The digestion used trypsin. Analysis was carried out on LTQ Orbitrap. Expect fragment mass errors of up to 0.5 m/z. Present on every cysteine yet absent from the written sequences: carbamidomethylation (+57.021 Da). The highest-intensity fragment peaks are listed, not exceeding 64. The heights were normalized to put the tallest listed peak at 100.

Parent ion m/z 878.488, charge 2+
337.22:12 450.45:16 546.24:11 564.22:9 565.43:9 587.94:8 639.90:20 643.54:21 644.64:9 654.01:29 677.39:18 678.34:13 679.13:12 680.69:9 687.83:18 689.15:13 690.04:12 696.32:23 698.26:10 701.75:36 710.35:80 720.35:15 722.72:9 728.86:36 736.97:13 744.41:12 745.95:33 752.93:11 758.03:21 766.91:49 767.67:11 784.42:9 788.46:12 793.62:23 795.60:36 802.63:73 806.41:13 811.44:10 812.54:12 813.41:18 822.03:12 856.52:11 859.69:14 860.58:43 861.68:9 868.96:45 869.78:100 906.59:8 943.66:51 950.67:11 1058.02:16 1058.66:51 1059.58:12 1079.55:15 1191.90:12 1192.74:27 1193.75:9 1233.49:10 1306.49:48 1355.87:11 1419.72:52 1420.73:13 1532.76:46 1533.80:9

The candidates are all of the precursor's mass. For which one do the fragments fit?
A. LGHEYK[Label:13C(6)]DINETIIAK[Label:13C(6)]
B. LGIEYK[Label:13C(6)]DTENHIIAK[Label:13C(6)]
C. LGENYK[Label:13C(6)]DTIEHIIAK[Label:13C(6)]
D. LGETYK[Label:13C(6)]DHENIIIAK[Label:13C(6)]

LGETYK[Label:13C(6)]DHENIIIAK[Label:13C(6)], option D. Matched b and y ions by option: 12 for A, 13 for B, 12 for C and 24 for D.

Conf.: 99%
Peak annotations:
- 337.22: y3
- 450.45: y4
- 546.24: b5-H2O
- 564.22: b5
- 654.01: b11^2
- 677.39: y6
- 698.26: b6
- 710.35: b12^2
- 728.86: y12^2
- 766.91: b13^2
- 788.46: y7-H2O
- 793.62: y13^2 or b14-H2O^2
- 802.63: b14^2
- 806.41: y7
- 813.41: b7
- 822.03: y14^2
- 869.78: prec-H2O^2
- 943.66: y8
- 1058.66: y9
- 1059.58: y9 M+1
- 1079.55: b9
- 1192.74: y10
- 1193.75: y10 M+1
- 1306.49: b11
- 1355.87: y11
- 1419.72: b12
- 1420.73: b12 M+1
- 1532.76: b13
- 1533.80: b13 M+1